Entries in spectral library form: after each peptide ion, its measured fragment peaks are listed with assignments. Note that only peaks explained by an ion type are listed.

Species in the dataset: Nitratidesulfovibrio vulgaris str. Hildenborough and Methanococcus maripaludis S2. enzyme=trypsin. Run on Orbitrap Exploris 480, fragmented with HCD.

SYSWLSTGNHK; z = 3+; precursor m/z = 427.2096
110.072	43	immonium H
129.103	104	y1-H2O
136.076	253	immonium Y
147.113	46	y1
159.092	123	immonium W
201.124	376	int LS
223.109	999	a2
246.125	354	int SW-CO
251.104	102	b2
274.120	385	int SW
284.173	67	y2
378.704	28	y7²⁺
387.205	37	int SWL
438.209	26	y4-NH3
455.236	76	y4
463.230	57	y8-NH3²⁺
471.746	30	y8²⁺
538.280	45	y5-H2O
556.286	146	y5
625.311	84	y6-H2O
626.295	49	y6-NH3
643.318	489	y6
738.390	62	y7-H2O
739.382	53	y7-NH3
756.404	396	y7
Estimated confidence: 0.99

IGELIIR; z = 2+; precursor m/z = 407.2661
102.055	31	immonium E
143.118	67	a2
171.114	112	b2
175.120	85	y1
187.071	18	int GE
271.177	24	y2-NH3
288.204	55	y2
300.156	85	b3
385.245	12	a4
401.289	109	y3
413.240	27	b4
514.373	193	y4
625.408	15	y5-H2O
643.417	202	y5
682.429	36	y6-H2O
700.438	999	y6
Estimated confidence: 0.99